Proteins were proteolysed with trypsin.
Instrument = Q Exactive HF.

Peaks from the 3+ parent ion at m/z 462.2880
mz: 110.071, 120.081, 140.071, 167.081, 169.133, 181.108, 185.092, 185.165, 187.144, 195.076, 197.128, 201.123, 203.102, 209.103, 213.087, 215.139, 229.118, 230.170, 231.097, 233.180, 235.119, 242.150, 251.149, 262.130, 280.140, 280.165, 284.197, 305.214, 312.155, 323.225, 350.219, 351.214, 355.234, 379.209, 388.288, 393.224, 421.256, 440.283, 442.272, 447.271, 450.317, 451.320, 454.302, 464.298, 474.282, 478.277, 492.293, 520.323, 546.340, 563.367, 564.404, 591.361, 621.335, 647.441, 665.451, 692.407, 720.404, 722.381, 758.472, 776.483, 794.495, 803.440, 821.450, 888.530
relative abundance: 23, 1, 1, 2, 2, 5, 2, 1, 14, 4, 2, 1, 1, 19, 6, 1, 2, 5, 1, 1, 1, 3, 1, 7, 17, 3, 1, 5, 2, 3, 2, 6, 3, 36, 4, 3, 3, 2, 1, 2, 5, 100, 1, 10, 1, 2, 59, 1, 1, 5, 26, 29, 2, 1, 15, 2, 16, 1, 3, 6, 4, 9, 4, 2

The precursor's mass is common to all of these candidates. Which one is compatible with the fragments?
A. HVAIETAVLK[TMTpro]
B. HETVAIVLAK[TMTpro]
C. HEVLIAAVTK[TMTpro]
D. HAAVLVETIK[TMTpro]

Result: D, HAAVLVETIK[TMTpro].

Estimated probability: 99%
Fragment ions: 451.320: y(1), 564.404: y(2), 665.451: y(3), 794.495: y(4), 209.103: b(2), 280.140: b(3), 379.209: b(4), 492.293: b(5), 591.361: b(6), 720.404: b(7), 821.450: b(8), 647.441: y(3)-H2O, 776.483: y(4)-H2O, 262.130: b(3)-H2O, 474.282: b(5)-H2O, 803.440: b(8)-H2O, 181.108: a(2), 351.214: a(4), 464.298: a(5), 563.367: a(6), 692.407: a(7), 187.144: internal-TI-CO, 197.128: internal-TI-H2O, 201.123: internal-VE-CO, 203.102: internal-ET-CO, 213.087: internal-ET-H2O, 215.139: internal-TI, 229.118: internal-VE, 231.097: internal-ET, 242.150: internal-AAV, 284.197: internal-AVL, 355.234: internal-AAVL, 110.071: H immonium, 305.214: cleaved tag